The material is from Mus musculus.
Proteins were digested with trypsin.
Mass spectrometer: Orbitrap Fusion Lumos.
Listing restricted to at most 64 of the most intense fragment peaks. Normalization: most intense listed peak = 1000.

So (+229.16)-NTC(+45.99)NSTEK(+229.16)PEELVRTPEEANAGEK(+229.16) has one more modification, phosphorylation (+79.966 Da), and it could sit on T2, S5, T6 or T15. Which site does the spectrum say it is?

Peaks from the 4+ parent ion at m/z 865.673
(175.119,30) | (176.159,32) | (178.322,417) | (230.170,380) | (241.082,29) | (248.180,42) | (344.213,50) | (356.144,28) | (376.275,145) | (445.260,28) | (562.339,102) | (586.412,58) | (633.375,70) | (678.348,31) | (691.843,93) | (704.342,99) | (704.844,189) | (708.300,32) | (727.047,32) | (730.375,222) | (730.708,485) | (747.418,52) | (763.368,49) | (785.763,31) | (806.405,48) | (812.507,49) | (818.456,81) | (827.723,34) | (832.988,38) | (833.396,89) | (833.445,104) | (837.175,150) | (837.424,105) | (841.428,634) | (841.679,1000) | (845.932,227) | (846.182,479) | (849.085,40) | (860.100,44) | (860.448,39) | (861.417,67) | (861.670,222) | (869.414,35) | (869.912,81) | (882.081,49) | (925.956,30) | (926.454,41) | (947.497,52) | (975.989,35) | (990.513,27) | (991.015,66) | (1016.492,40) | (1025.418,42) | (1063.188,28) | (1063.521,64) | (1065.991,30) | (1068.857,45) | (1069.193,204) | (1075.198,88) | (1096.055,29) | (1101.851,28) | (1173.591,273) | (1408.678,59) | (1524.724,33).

A modification at T15 accounts for b8^2 at 691.843, y14^2 at 926.454 and b7 at 1025.418, whereas one at T6 does not. Localization to T15 is in line with b8^2 at 691.843, y14^2 at 926.454 and b7 at 1025.418; localization to S5 is not. b8^2 at 691.843, y14^2 at 926.454 and b7 at 1025.418: consistent with T15, not with T2. The site is T15, and the peptide is written (+229.16)-NTC(+45.99)NSTEK(+229.16)PEELVRT(+79.97)PEEANAGEK(+229.16).

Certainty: 99%
Labelled peaks: 376.275 (y1), 562.339 (y3), 633.375 (y4), 747.418 (y5), 818.456 (y6), 947.497 (y7), 1173.591 (y9), 926.454 (y14^2), 344.213 (b1), 445.260 (b2), 708.300 (b4), 1025.418 (b7), 691.843 (b8^2), 869.414 (b11^2), 925.956 (b12^2), 990.513 (y16-H3PO4^2), 861.417 (p-NH3^4), 230.170 (tag ion), 861.670 (p-NH3^4+i)